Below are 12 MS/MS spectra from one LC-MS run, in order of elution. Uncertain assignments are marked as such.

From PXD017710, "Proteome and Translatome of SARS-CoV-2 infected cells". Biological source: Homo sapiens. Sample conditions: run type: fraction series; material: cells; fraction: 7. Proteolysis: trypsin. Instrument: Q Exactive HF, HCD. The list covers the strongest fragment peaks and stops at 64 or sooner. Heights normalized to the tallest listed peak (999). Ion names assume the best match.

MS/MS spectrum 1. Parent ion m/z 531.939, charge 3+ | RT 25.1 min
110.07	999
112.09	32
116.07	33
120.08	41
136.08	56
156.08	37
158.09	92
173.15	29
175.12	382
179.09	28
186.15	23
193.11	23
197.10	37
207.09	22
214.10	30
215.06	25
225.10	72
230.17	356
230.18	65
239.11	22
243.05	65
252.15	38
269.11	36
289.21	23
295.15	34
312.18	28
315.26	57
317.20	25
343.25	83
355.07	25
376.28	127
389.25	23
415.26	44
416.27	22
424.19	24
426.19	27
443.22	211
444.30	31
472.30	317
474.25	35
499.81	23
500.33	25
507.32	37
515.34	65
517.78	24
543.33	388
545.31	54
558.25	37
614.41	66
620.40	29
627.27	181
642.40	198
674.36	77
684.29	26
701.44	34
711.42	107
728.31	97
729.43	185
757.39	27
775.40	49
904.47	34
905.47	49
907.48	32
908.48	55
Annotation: [(175.12, "y1"), (312.18, "y2"), (443.22, "y3"), (558.25, "y4"), (627.27, "y5"), (728.31, "y6"), (343.25, "b1"), (472.30, "b2"), (543.33, "b3"), (642.40, "b4"), (729.43, "b5"), (158.09, "y1-NH3"), (295.15, "y2-NH3"), (426.19, "y3-NH3"), (424.19, "y7-H2O^2"), (711.42, "b5-H2O"), (315.26, "a1"), (444.30, "a2"), (515.34, "a3"), (614.41, "a4"), (701.44, "a5"), (197.10, "int SH-CO"), (207.09, "int SH-H2O"), (225.10, "int SH"), (239.11, "int HT"), (269.11, "int MH"), (110.07, "Imm-H"), (112.09, "Imm-R-NH3"), (230.17, "whole tag")]
Possible identities:
  [TMT6plex]-LEAVSHTS[Dehydrated]DMHR (0.90)
Precursor neutral mass: 1592.795 Da
Order not shown by the fragments: none

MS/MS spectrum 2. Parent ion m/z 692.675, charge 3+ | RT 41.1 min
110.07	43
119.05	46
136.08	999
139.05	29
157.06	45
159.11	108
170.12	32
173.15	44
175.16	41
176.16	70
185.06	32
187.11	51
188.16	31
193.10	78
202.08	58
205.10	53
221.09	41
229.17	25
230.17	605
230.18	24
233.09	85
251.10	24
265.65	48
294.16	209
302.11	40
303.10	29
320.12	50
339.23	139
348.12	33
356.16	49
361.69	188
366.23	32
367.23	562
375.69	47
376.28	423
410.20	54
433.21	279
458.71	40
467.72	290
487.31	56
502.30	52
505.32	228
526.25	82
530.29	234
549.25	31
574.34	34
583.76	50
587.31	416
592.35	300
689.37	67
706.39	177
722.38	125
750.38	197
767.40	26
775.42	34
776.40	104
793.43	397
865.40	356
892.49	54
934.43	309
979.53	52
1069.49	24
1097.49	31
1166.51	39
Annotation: [(376.28, "y1"), (505.32, "y2"), (592.35, "y3"), (706.39, "y4"), (793.43, "y5"), (892.49, "y6"), (979.53, "y7"), (367.23, "b1"), (530.29, "b2"), (265.65, "b2^2"), (587.31, "b3"), (294.16, "b3^2"), (750.38, "b4"), (375.69, "b4^2"), (934.43, "b6"), (467.72, "b6^2"), (1097.49, "b7"), (549.25, "b7^2"), (487.31, "y2-H2O"), (574.34, "y3-H2O"), (689.37, "y4-NH3"), (775.42, "y5-H2O"), (776.40, "y5-NH3"), (458.71, "b6-H2O^2"), (1166.51, "b8-H2O"), (583.76, "b8-H2O^2"), (339.23, "a1"), (502.30, "a2"), (722.38, "a4"), (1069.49, "a7"), (157.06, "int N[Ammonia-loss]S-CO"), (159.11, "int SV-CO"), (185.06, "int N[Ammonia-loss]S"), (187.11, "int SV"), (193.10, "int YG-CO"), (202.08, "int SN"), (221.09, "int YG"), (233.09, "int SY-H2O"), (251.10, "int SY"), (348.12, "int YN[Ammonia-loss]S"), (110.07, "Imm-H"), (136.08, "Imm-Y"), (230.17, "whole tag")]
Possible identities:
  [TMT6plex]-HYGYN[Ammonia-loss]SYSVSNSEK[TMT6plex] (0.75)
Precursor neutral mass: 2075.003 Da

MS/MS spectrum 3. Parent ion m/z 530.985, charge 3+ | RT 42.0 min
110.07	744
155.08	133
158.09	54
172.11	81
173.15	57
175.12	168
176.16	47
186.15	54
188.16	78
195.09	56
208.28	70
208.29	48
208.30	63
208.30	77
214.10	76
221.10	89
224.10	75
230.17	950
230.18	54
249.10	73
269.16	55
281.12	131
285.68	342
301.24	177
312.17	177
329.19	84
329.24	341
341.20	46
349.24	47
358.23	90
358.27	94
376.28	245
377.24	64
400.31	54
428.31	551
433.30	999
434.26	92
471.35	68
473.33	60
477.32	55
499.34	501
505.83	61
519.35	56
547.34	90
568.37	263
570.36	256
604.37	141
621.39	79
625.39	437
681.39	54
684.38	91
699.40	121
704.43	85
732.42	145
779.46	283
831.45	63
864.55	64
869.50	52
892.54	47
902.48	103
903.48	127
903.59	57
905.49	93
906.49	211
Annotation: [(376.28, "y1"), (433.30, "y2"), (570.36, "y3"), (285.68, "y3^2"), (699.40, "y4"), (869.50, "y6"), (329.24, "b1"), (428.31, "b2"), (499.34, "b3"), (568.37, "b4"), (625.39, "b5"), (779.46, "b7"), (892.54, "b8"), (358.27, "y1-H2O"), (681.39, "y4-H2O"), (341.20, "y4-H2O^2"), (704.43, "b6-H2O"), (301.24, "a1"), (400.31, "a2"), (471.35, "a3"), (864.55, "a8"), (155.08, "int GP"), (195.09, "int HG"), (224.10, "int S[Dehydrated]GP"), (281.12, "int S[Dehydrated]GPG"), (110.07, "Imm-H"), (230.17, "whole tag")]
Possible identities:
  [TMT6plex]-VVAS[Dehydrated]GPGLEHGK[TMT6plex] (0.90)
Precursor neutral mass: 1589.933 Da
Order not shown by the fragments: none

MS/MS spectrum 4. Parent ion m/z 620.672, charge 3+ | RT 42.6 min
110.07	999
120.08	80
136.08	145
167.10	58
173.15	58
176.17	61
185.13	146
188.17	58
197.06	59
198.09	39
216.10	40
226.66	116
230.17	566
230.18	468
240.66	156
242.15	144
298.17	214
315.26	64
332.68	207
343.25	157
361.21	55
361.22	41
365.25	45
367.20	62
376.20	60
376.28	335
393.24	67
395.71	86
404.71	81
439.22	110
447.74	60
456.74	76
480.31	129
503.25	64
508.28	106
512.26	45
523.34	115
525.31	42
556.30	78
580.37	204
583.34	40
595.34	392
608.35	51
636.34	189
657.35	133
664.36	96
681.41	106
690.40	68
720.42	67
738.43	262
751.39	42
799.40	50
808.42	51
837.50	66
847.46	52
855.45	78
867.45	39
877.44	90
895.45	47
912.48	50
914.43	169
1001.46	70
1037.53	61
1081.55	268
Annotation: [(376.28, "y1"), (523.34, "y2"), (580.37, "y3"), (681.41, "y4"), (738.43, "y5"), (837.50, "y6"), (343.25, "b1"), (480.31, "b2"), (240.66, "b2^2"), (595.34, "b3"), (298.17, "b3^2"), (664.36, "b4"), (332.68, "b4^2"), (751.39, "b5"), (376.20, "b5^2"), (808.42, "b6"), (404.71, "b6^2"), (895.45, "b7"), (512.26, "b8^2"), (720.42, "y5-H2O"), (361.21, "y5-NH3^2"), (367.20, "b5-H2O^2"), (395.71, "b6-H2O^2"), (877.44, "b7-H2O"), (439.22, "b7-H2O^2"), (503.25, "b8-H2O^2"), (315.26, "a1"), (867.45, "a7"), (198.09, "int SQ-H2O"), (216.10, "int SQ"), (110.07, "Imm-H"), (120.08, "Imm-F"), (230.17, "whole tag")]
Possible identities:
  [TMT6plex]-LHDS[Dehydrated]SGSQVGTGFK[TMT6plex] (0.80)
  [TMT6plex]-LHDSS[Dehydrated]GSQVGTGFK[TMT6plex] (0.05)
Localization is not certain.
Precursor neutral mass: 1858.994 Da

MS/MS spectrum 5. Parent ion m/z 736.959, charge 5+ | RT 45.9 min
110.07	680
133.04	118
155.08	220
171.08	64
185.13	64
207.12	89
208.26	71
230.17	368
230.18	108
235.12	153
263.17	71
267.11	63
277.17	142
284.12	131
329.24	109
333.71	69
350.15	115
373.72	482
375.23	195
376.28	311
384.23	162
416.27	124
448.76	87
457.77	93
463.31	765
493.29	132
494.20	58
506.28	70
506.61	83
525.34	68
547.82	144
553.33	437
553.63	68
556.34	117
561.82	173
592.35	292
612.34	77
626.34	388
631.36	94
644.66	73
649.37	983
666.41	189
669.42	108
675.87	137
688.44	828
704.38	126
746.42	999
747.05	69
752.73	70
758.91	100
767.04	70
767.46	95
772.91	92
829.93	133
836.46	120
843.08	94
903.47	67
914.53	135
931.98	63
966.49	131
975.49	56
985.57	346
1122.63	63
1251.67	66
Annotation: [(376.28, "y1"), (463.31, "y2"), (592.35, "y3"), (649.37, "y4"), (746.42, "y5"), (373.72, "y5^2"), (329.24, "b1"), (416.27, "b2"), (553.33, "b3"), (277.17, "b3^2"), (666.41, "b4"), (333.71, "b4^2"), (767.46, "b5"), (384.23, "b5^2"), (914.53, "b6"), (457.77, "b6^2"), (985.57, "b7"), (493.29, "b7^2"), (1122.63, "b8"), (561.82, "b8^2"), (1251.67, "b9"), (626.34, "b9^2"), (675.87, "b10^2"), (704.38, "b11^2"), (772.91, "b12^2"), (829.93, "b13^2"), (553.63, "b13^3"), (903.47, "b14^2"), (931.98, "b15^2"), (975.49, "b16^2"), (767.04, "b19^3"), (631.36, "y4-H2O"), (375.23, "b5-H2O^2"), (448.76, "b6-H2O^2"), (966.49, "b16-H2O^2"), (525.34, "a3"), (155.08, "int PG"), (207.12, "int PH-CO"), (235.12, "int PH"), (267.11, "int HE"), (284.12, "int PGE"), (350.15, "int PHD"), (494.20, "int PHDSG"), (110.07, "Imm-H"), (133.04, "Imm-C(cam)"), (230.17, "whole tag")]
Possible identities:
  [TMT6plex]-VSHITFAHEVGHNFGSPHDSGTEC[Carbamidomethyl]TPGESK[TMT6plex] at M+1 (0.99)
Precursor neutral mass: 3679.759 Da (M+1 peak)
Order not shown by the fragments: P17-D19, S20-T25

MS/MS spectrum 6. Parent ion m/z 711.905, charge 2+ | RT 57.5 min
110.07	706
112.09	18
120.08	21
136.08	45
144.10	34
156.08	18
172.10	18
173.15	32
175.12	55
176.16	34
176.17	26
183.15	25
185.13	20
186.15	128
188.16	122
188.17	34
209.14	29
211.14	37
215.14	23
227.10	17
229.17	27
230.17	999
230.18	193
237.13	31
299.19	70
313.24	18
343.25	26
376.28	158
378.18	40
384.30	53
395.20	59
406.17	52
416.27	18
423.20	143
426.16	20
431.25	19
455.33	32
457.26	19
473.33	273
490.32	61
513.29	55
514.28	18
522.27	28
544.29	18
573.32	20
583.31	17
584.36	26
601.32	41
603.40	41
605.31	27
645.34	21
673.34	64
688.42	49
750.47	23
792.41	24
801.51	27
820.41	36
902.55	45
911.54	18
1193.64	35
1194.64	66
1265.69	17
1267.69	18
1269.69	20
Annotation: [(376.28, "y1"), (490.32, "y2"), (603.40, "y3"), (750.47, "y4"), (299.19, "b1"), (457.26, "b3"), (544.29, "b4"), (673.34, "b5"), (820.41, "b6"), (431.25, "y5-H2O^2"), (645.34, "a5"), (792.41, "a6"), (120.08, "Imm-F"), (230.17, "whole tag")]
Possible identities:
  [TMT6plex]-S[Dehydrated]GTSEFLNK[TMT6plex] (0.35)
Precursor neutral mass: 1421.795 Da

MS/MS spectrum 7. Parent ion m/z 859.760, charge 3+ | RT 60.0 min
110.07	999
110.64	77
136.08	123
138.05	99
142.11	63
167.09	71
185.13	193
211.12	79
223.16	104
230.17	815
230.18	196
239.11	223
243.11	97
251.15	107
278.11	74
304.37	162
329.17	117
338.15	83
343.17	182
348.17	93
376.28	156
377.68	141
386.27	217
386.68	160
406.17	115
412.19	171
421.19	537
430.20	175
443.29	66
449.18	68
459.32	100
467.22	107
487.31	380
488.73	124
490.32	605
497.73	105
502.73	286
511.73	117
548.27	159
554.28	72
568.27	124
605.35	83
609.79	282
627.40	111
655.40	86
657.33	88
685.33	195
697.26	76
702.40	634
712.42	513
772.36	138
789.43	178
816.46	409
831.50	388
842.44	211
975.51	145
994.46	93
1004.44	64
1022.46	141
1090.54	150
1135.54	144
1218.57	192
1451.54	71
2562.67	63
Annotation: [(376.28, "y1"), (490.32, "y2"), (605.35, "y3"), (702.40, "y4"), (789.43, "y5"), (975.51, "y6"), (1090.54, "y7"), (548.27, "b3"), (685.33, "b4"), (343.17, "b4^2"), (772.36, "b5"), (386.68, "b5^2"), (430.20, "b6^2"), (1022.46, "b7"), (511.73, "b7^2"), (1135.54, "b8"), (568.27, "b8^2"), (377.68, "b5-H2O^2"), (421.19, "b6-H2O^2"), (1004.44, "b7-H2O"), (502.73, "b7-H2O^2"), (1218.57, "b9-H2O"), (609.79, "b9-H2O^2"), (657.33, "a4"), (994.46, "a7"), (211.12, "int TH-CO"), (223.16, "int HL-CO"), (239.11, "int TH"), (251.15, "int HL"), (467.22, "int THLD"), (110.07, "Imm-H"), (136.08, "Imm-Y"), (230.17, "whole tag")]
Possible identities:
  [TMT6plex]-C[Carbamidomethyl]TGHSSYITHLDWSPDNK[TMT6plex] at M+1 (0.99)
Precursor neutral mass: 2576.258 Da (M+1 peak)
Order not shown by the fragments: C1-G3, T9-L11

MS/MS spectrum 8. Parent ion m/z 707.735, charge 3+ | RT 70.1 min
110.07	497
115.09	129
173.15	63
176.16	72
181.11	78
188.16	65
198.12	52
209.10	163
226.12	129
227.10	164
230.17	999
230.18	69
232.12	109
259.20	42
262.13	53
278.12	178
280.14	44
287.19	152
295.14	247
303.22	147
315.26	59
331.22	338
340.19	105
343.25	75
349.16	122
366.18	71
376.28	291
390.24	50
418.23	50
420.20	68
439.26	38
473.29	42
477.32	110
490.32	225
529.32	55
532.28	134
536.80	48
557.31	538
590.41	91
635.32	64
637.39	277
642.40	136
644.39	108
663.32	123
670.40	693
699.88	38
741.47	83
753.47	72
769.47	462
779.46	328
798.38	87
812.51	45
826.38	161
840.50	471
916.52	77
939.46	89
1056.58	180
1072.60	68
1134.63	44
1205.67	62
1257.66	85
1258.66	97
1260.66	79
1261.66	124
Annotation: [(376.28, "y1"), (490.32, "y2"), (637.39, "y3"), (779.46, "y5"), (390.24, "y5^2"), (916.52, "y6"), (1056.58, "y8"), (331.22, "b1"), (557.31, "b3"), (670.40, "b4"), (769.47, "b5"), (840.50, "b6"), (1134.63, "b9"), (1205.67, "b10"), (473.29, "y2-NH3"), (303.22, "a1"), (529.32, "a3"), (642.40, "a4"), (741.47, "a5"), (812.51, "a6"), (181.11, "int AH-CO"), (198.12, "int PQ-CO"), (209.10, "int AH"), (226.12, "int PQ"), (227.10, "int PE"), (278.12, "int S[Dehydrated]AH"), (280.14, "int AHA"), (295.14, "int PQS[Dehydrated]"), (340.19, "int PEI"), (349.16, "int S[Dehydrated]AHA"), (366.18, "int APQS[Dehydrated]"), (439.26, "int PEIV"), (110.07, "Imm-H"), (230.17, "whole tag")]
Possible identities:
  [TMT6plex]-TPEIVAPQS[Dehydrated]AHAAFNK[TMT6plex] (0.90)
Precursor neutral mass: 2120.183 Da
Order not shown by the fragments: P2-E3, P7-Q8

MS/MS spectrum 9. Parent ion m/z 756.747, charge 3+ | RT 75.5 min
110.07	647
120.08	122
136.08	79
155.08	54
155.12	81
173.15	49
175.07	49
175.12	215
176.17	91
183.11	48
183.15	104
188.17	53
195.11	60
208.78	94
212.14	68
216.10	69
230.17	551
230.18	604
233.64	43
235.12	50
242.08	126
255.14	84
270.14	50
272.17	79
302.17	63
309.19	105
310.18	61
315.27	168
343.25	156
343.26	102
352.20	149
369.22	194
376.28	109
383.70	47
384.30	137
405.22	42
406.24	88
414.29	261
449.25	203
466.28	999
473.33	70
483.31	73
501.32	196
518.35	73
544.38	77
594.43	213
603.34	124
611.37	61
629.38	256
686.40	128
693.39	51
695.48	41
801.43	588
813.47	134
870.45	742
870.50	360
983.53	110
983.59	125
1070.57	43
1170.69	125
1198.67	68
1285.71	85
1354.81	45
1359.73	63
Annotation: [(175.12, "y1"), (272.17, "y2"), (369.22, "y3"), (466.28, "y4"), (233.64, "y4^2"), (603.34, "y5"), (302.17, "y5^2"), (813.47, "y7"), (870.50, "y8"), (983.59, "y9"), (1198.67, "y11"), (1285.71, "y12"), (343.25, "b1"), (414.29, "b2"), (501.32, "b3"), (629.38, "b4"), (686.40, "b5"), (801.43, "b6"), (870.45, "b7"), (983.53, "b8"), (1070.57, "b9"), (255.14, "y2-NH3"), (352.20, "y3-NH3"), (449.25, "y4-NH3"), (483.31, "b3-H2O"), (611.37, "b4-H2O"), (473.33, "a3"), (155.08, "int GP"), (155.12, "int S[Dehydrated]I-CO"), (175.07, "int SS"), (183.11, "int S[Dehydrated]I"), (195.11, "int PP"), (216.10, "int SQ"), (235.12, "int HP"), (242.08, "int GDS[Dehydrated]"), (270.14, "int S[Dehydrated]IS"), (405.22, "int GPIH"), (110.07, "Imm-H"), (230.17, "whole tag")]
Possible identities:
  [TMT6plex]-LASQGDS[Dehydrated]ISSQLGPIHPPPR (0.85)
Precursor neutral mass: 2267.219 Da
Order not shown by the fragments: S10-Q11, P14-I15

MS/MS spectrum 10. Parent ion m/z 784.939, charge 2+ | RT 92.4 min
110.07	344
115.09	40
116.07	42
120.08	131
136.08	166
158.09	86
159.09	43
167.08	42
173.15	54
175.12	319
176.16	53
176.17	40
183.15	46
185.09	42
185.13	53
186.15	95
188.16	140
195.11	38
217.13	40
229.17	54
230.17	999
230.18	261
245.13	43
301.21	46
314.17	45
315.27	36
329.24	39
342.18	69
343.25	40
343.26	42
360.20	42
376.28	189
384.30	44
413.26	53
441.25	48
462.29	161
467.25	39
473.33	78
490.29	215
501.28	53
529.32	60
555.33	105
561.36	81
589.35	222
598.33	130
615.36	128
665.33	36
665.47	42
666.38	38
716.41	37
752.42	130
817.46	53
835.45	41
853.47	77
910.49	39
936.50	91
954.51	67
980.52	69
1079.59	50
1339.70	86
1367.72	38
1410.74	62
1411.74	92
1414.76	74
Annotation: [(175.12, "y1"), (615.36, "y5"), (716.41, "y6"), (817.46, "y7"), (980.52, "y8"), (1079.59, "y9"), (490.29, "b2"), (589.35, "b3"), (752.42, "b4"), (853.47, "b5"), (954.51, "b6"), (158.09, "y1-NH3"), (501.28, "y4-NH3"), (598.33, "y5-NH3"), (835.45, "b5-H2O"), (936.50, "b6-H2O"), (462.29, "a2"), (561.36, "a3"), (342.18, "int PPF"), (441.25, "int PPFV"), (120.08, "Imm-F"), (136.08, "Imm-Y"), (230.17, "whole tag")]
Possible identities:
  [TMT6plex]-PYVYTTPPFVR (0.99)
Precursor neutral mass: 1567.863 Da
Order not shown by the fragments: P1-Y2, P7-V10

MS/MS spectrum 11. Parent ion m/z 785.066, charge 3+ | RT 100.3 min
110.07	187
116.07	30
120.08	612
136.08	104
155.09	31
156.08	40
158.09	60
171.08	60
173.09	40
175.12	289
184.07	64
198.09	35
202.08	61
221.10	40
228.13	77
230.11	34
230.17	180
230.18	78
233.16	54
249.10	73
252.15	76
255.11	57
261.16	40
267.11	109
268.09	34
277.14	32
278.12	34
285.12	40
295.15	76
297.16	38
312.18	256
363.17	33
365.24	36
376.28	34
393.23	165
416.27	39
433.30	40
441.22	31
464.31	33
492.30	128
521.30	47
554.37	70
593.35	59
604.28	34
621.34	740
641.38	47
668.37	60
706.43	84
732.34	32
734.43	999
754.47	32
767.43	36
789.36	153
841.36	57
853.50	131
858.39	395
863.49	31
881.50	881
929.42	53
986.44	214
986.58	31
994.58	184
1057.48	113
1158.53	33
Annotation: [(175.12, "y1"), (312.18, "y2"), (441.22, "y3"), (604.28, "y4"), (732.34, "y6"), (789.36, "y7"), (858.39, "y8"), (929.42, "y9"), (986.44, "y10"), (1057.48, "y11"), (1158.53, "y12"), (393.23, "b1"), (492.30, "b2"), (621.34, "b3"), (734.43, "b4"), (881.50, "b5"), (994.58, "b6"), (158.09, "y1-NH3"), (295.15, "y2-NH3"), (841.36, "y8-NH3"), (863.49, "b5-H2O"), (365.24, "a1"), (464.31, "a2"), (593.35, "a3"), (706.43, "a4"), (853.50, "a5"), (173.09, "int TA"), (184.07, "int S[Dehydrated]GG"), (198.09, "int GAS[Dehydrated]"), (202.08, "int NS"), (228.13, "int LN"), (230.11, "int TAG"), (233.16, "int LF-CO"), (249.10, "int EH-H2O"), (255.11, "int GAS[Dehydrated]G"), (261.16, "int LF"), (267.11, "int EH"), (110.07, "Imm-H"), (120.08, "Imm-F"), (136.08, "Imm-Y"), (230.17, "whole tag")]
Possible identities:
  [TMT6plex]-YVELFLNSTAGAS[Dehydrated]GGAYEHR (0.90)
Precursor neutral mass: 2352.176 Da
Order not shown by the fragments: N7-S8, G15-A16

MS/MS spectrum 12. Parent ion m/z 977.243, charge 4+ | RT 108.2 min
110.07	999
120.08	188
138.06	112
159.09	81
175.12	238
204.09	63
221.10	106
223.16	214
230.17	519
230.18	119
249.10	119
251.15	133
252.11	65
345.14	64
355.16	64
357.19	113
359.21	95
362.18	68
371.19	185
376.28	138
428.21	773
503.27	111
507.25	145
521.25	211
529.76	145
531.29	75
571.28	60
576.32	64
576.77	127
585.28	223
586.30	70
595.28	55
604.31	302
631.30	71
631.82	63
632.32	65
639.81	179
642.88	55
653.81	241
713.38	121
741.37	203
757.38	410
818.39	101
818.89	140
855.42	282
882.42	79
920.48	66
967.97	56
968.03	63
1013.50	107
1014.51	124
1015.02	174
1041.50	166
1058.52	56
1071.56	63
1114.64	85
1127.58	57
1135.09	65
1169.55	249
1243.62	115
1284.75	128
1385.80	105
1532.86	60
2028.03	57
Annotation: [(175.12, "y1"), (531.29, "y4"), (757.38, "y6"), (1114.64, "y7"), (1284.75, "y9"), (642.88, "y9^2"), (1385.80, "y10"), (1532.86, "y11"), (920.48, "y13^2"), (2028.03, "y15"), (1014.51, "y15^2"), (1135.09, "y17^2"), (359.21, "b1"), (503.27, "b3"), (604.31, "b4"), (741.37, "b5"), (371.19, "b5^2"), (855.42, "b6"), (428.21, "b6^2"), (1041.50, "b7"), (521.25, "b7^2"), (1169.55, "b8"), (585.28, "b8^2"), (653.81, "b9^2"), (818.39, "b12^2"), (882.42, "b13^2"), (586.30, "b4-H2O"), (362.18, "b5-H2O^2"), (576.77, "b8-NH3^2"), (576.32, "a4"), (713.38, "a5"), (1013.50, "a7"), (223.16, "int HI-CO"), (251.15, "int HI"), (252.11, "int HN"), (345.14, "int TDQ"), (355.16, "int PEQ"), (110.07, "Imm-H"), (120.08, "Imm-F"), (159.09, "Imm-W"), (230.17, "whole tag"), (818.89, "b12^2+i"), (1015.02, "y15^2+i")]
Possible identities:
  [TMT6plex]-EGSTHNWQHITDQIGMFC[Carbamidomethyl]FTGLK[TMT6plex]PEQVER at M+2 (0.99)
Precursor neutral mass: 3904.943 Da (M+2 peak)
Order not shown by the fragments: G2-S3, I10-D12, G15-M16, F17-C18, G21-L22, P24-E25, Q26-E28